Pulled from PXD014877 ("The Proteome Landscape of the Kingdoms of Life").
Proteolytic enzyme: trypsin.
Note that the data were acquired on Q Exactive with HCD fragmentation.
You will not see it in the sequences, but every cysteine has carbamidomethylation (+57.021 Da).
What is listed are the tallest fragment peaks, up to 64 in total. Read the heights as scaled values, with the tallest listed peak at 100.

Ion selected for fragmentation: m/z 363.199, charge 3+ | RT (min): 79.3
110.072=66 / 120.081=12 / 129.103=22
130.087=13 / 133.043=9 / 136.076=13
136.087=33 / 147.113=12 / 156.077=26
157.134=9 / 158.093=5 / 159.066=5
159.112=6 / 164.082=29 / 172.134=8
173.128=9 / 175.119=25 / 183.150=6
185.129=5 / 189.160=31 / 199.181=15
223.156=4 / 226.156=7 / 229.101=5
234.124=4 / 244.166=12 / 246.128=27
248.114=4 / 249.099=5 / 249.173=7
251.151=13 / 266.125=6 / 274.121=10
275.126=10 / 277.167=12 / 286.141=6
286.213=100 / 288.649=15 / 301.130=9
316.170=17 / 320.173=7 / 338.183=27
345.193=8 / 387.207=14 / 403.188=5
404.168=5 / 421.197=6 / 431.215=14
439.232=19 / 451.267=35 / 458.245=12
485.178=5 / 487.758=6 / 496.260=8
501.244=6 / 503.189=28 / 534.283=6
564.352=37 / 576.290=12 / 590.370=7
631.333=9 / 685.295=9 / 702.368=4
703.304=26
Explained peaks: {"175.12": "y1 +R", "439.23": "y3 +YT", "576.29": "y4 +H", "288.65": "y4++", "345.19": "y5++ +L", "431.22": "y7++ +GD", "487.76": "y8++ +L", "158.09": "y1-NH3", "199.18": "a2", "286.14": "internal LGD", "110.07": "imm(H)", "136.08": "imm(Y)"}
Top hit: LLGDLHYTR, probability 0.85
Modifications: none; Calculated mass: 1086.5822 Da; Share of listed intensity explained: 21%; Cleavages seen: 6 of 8; Source protein: Chromosome transmission fidelity factor 8 (CHTF8, A0A8V0Y4N4); Species: Gallus gallus; Measured neutral mass: 1086.575 Da